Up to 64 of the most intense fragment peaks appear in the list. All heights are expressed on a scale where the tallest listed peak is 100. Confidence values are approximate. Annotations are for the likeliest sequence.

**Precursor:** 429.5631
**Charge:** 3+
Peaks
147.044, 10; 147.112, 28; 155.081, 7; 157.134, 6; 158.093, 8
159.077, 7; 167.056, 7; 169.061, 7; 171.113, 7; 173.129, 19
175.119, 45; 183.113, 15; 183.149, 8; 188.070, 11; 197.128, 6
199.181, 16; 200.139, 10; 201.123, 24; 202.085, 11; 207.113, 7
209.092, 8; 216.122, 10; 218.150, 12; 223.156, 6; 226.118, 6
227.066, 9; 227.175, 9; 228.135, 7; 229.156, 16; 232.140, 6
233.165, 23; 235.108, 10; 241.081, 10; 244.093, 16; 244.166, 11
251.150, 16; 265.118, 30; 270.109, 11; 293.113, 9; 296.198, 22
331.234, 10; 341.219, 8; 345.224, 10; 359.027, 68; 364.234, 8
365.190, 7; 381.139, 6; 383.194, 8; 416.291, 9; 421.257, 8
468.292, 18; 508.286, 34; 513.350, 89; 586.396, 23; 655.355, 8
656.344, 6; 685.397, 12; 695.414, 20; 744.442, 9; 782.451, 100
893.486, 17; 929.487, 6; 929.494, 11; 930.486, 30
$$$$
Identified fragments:
ion	m/z
y1	147.112
y2	218.150
y3	331.234
y4	468.292
y6	695.414
b2	293.113
y2-H2O	200.139
y2-NH3	201.123
a2	265.118
Ranked matches:
#1 YEEGINIHLAK (confidence 0.90)
PTMs: none
Elemental formula: C58H91N15O18
Monoisotopic mass: 1285.6667 Da
Mass error: +0.6 ppm
Matched intensity: 16%
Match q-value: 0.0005
Organism: Homo sapiens
Neutral mass: 1285.667 Da
Residues the ladder does not order: Y1-E2, E3-I5, N6-I7

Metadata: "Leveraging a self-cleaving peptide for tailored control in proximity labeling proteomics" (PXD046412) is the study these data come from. The sample comes from Homo sapiens. The digest was prepared with trypsin. The instrument was Q Exactive HF. The peak lists were processed by MaxQuant, which moves fragments of known charge to their 1+ m/z.